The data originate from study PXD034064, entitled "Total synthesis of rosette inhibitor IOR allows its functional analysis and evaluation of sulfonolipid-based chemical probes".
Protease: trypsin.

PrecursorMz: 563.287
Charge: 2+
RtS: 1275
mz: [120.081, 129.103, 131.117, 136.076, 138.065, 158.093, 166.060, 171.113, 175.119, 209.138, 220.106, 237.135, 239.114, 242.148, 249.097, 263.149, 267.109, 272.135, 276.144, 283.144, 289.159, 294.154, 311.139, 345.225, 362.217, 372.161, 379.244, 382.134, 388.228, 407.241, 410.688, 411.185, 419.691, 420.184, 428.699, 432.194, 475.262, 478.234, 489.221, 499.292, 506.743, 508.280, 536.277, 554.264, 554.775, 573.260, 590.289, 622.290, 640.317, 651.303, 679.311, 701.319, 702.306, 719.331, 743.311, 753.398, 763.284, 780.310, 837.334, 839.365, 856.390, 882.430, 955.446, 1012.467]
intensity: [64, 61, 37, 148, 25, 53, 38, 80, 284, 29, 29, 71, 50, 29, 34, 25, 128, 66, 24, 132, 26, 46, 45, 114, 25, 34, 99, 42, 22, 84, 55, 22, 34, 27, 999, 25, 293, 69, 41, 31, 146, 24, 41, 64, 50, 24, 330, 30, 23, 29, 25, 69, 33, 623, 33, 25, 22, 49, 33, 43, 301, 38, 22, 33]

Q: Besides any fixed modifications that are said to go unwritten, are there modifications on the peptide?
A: Negative.

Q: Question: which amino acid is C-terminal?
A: Arginine (R).

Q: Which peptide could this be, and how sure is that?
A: LGVHEDSVNR - firm, 99%

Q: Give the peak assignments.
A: 428.699: y7++, 719.331: y6, 590.289: y5, 856.390: y7, 475.262: y4, 175.119: y1, 506.743: y9++, 267.109: internal-HE, 379.244: a4, 407.241: b4, 171.113: b2, 237.135: internal-VH, 701.319: y6-H2O, 478.234: y8++, 272.135: y2-NH3, 158.093: y1-NH3, 239.114: internal-HE-CO, 554.775: prec-NH3++, 294.154: internal-GVH, 839.365: y7-NH3, 382.134: internal-HED, 536.277: b5, 249.097: internal-HE-H2O, 419.691: y7-H2O++, 702.306: y6-NH3, 651.303: b6, 209.138: internal-VH-CO, 420.184: y7-NH3++, 289.159: y2, 573.260: y5-NH3, 388.228: y3

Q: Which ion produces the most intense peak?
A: Assignment for m/z 428.699: y7++, i.e. the last 7 residues (HEDSVNR), charge 2+.

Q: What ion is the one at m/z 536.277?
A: Assignment for m/z 536.277: b5, i.e. the first 5 residues (LGVHE), charge 1+.

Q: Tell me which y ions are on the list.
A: y1, y2, y3, y4, y5, y6, y7, y8 and y9.